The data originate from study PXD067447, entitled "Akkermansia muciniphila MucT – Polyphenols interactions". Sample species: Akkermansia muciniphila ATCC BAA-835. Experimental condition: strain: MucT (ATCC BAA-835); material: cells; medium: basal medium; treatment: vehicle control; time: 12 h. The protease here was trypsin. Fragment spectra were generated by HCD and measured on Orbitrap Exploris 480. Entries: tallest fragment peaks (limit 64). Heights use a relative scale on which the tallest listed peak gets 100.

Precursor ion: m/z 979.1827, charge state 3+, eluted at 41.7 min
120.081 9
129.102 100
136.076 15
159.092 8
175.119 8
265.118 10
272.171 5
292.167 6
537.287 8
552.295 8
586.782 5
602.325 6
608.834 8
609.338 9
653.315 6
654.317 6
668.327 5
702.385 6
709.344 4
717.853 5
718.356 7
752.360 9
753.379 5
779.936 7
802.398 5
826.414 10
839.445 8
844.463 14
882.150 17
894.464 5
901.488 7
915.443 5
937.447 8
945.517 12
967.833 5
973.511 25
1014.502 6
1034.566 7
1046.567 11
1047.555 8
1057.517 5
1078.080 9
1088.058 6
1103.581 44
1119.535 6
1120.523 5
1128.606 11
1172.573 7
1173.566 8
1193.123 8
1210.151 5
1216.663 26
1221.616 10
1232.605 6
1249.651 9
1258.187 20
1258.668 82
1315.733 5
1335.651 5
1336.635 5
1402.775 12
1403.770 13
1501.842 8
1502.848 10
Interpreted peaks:
immonium F 120.081
immonium Y 136.076
y1 175.119
a2 265.118
internal YK 292.167
y11(2+) 552.295
b10(2+) 586.782
y5 602.325
y12(2+) 608.834
y12(2+) 13C 609.338
b11(2+) 668.327
b12-NH3(2+) 709.344
b12(2+) 717.853
b12(2+) 13C 718.356
b14-NH3(2+) 802.398
y8 844.463
y9 945.517
parent-NH3(3+) 973.511
y10 1046.567
y11 1103.581
b10 1172.573
b10 13C 1173.566
y12 1216.663
y24-NH3(2+) 1249.651
y24(2+) 1258.187
y13 1315.733
b11 1335.651
y14 1402.775
y26(2+) 1403.770
y15 1501.842
y15 13C 1502.848
Peptide candidates:
1) EYKPYTSGFVYVVSVLGTTGGKANLER | 99%
PTMs: none | Theoretical neutral mass: 2934.5127 Da | Precursor error: +4.6 ppm | Backbone bonds with an ion: 14 of 26 | Measured neutral mass: 2934.526 Da | Order taken from the database: Y2-K3, P4-V10, G20-K22, A23-E26